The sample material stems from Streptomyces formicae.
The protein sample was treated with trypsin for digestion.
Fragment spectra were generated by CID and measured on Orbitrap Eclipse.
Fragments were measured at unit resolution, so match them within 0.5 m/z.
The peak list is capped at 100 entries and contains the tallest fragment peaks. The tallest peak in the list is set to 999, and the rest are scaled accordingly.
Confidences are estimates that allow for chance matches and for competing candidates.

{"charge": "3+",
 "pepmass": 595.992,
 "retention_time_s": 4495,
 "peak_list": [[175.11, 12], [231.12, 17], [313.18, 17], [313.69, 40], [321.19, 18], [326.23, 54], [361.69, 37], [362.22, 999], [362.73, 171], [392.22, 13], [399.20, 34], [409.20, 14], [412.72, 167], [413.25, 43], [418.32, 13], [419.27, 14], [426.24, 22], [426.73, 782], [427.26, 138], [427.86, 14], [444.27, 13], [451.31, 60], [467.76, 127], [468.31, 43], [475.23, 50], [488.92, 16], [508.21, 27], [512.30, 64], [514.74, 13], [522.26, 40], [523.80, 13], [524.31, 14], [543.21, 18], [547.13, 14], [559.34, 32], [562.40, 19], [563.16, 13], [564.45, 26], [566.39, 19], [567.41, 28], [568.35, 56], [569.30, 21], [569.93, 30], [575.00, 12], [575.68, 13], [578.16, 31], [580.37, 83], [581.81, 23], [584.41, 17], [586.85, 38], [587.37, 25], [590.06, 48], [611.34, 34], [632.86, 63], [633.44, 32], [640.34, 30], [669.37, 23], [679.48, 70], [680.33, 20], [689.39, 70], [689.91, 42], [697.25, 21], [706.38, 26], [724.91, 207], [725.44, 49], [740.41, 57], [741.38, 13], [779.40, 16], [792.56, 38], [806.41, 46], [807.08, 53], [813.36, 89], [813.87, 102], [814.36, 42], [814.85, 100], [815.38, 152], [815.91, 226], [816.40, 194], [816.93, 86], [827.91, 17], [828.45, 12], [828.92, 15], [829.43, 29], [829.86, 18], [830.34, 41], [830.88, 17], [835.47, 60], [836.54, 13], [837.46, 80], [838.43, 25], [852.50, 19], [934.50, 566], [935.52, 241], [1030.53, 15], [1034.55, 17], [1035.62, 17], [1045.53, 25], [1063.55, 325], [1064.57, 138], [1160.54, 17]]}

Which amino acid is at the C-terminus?
Arginine (R).

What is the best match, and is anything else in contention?
[TMTpro]-RFDEPPAFLAYR (prob. 99%)

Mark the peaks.
362.22 b3^2, 426.73 b4^2, 467.76 y8^2, 522.26 y4, 559.34 b7^2, 580.37 a2, 632.86 b8^2, 669.37 y5, 689.39 b9^2, 706.38 b3-17, 724.91 b10^2, 740.41 y6, 741.38 y6 isotope, 806.41 b11^2, 835.47 b4-17, 836.54 b4-17 isotope, 837.46 y7, 838.43 y7 isotope, 934.50 y8, 935.52 y8 isotope, 1063.55 y9, 1064.57 y9 isotope

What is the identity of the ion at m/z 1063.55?
Peak at m/z 1063.55, assigned y9: the last 9 residues (EPPAFLAYR), charge 1+.

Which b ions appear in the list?
b3, b4, b7, b8, b9, b10 and b11.

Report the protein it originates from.
Cysteine desulfurase (KY5_1785c, A0A291Q5P6), residues 242 to 253.